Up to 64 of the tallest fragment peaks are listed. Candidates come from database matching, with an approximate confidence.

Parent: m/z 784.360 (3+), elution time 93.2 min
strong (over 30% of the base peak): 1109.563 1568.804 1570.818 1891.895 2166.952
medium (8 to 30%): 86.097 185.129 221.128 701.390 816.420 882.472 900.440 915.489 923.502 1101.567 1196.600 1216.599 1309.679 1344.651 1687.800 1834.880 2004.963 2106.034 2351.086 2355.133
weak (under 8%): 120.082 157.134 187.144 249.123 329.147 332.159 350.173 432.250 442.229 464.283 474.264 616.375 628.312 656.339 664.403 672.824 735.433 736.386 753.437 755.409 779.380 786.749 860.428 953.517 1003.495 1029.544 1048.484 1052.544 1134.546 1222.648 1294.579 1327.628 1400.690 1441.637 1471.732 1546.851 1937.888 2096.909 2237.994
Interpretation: LAAGTDYAFFC[Carbamidomethyl]SFPGHISMMK
Estimated probability: 90%
Modifications: carbamidomethylation on C11
Elemental formula: C107H155N25O29S3
Cleavages seen: 6 of 20
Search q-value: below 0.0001
Neutral mass: 2350.058 Da
Stretches of unproven order: A3-F9, S12-F13, P14-K21
Fragment matches: 86.097 -> immonium L/I, 120.082 -> immonium F, 157.134 -> a2, 185.129 -> b2, 900.440 -> y8, 1134.546 -> y10, 1294.579 -> y11, 1441.637 -> y12, 2166.952 -> y19, 2237.994 -> y20, 2351.086 -> p

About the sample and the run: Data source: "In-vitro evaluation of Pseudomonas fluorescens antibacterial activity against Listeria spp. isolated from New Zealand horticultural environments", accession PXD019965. Source organism: Pseudomonas fluorescens. Pseudomonas fluorescens isolates from an apple packhouse that inhibit Listeria on solid media were profiled by whole-cell lysate proteomics to compare secretion system proteins, especially the type VI secretion system, among strains. Four strains were analysed. Sample details: material: cells; medium: BHI broth; time: 24 h growth; extract: whole-cell lysate, tryptic digest. The digestion used trypsin. For these measurements the instrument was TripleTOF 6600.